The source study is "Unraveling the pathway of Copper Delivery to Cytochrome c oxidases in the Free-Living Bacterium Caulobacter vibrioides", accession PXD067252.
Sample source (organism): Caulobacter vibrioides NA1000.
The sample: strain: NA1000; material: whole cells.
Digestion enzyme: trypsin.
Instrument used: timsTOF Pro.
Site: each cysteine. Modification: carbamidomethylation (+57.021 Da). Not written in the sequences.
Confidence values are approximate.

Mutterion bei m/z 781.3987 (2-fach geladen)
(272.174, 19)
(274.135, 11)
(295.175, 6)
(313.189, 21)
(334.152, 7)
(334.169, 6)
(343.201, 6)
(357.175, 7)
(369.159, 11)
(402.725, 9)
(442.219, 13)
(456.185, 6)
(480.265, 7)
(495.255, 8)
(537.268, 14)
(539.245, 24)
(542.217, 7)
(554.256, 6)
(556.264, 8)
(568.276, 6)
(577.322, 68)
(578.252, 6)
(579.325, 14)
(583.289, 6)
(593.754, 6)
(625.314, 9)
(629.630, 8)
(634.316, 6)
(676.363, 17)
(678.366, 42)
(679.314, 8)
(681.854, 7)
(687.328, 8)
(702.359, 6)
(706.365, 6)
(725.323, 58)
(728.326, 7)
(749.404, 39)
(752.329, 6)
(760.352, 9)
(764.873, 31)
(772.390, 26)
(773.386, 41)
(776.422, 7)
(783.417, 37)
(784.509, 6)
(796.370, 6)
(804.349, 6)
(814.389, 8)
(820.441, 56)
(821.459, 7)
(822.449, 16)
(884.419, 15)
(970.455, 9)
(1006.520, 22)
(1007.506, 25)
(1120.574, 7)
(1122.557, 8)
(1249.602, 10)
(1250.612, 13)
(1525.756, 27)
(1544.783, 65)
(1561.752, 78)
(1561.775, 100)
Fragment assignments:
* 272.174 = y2 +PR
* 480.265 = y4 +HA
* 577.322 = y5 +P
* 678.366 = y6 +T
* 749.404 = y7 +A
* 820.441 = y8 +A
* 1006.520 = y9 +W
* 1120.574 = y10 +N
* 1249.602 = y11 +E
* 625.314 = y11²⁺
* 681.854 = y12²⁺ +L
* 313.189 = b3 +QAL
* 556.264 = b5 +EN
* 884.419 = b8 +WAA
* 495.255 = y9-NH3²⁺
* 295.175 = b3-H2O
* 539.245 = b5-NH3
* 725.323 = b6-NH3
* 796.370 = b7-NH3
* 772.390 = prec-H2O²⁺
* 1561.775 = prec
* 357.175 = int(LEN)
* 1250.612 = y11+i
Leading candidate: QALENWAATPHAPR
Confidence: firm
PTMs: none | Elemental formula: C69H104N22O20 | Theoretical neutral mass: 1560.7797 Da | Precursor mass error: +2.0 ppm | Explained intensity: 50% | Backbone bonds with an ion: 10 of 13 | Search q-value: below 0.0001 | Source protein: CHASE2 membrane receptor (CCNA_00635, A0A0H3C5X1) | Observed mass: 1560.783 Da | Order not fixed by the main ion series: Q1-A2, H11-A12, P13-R14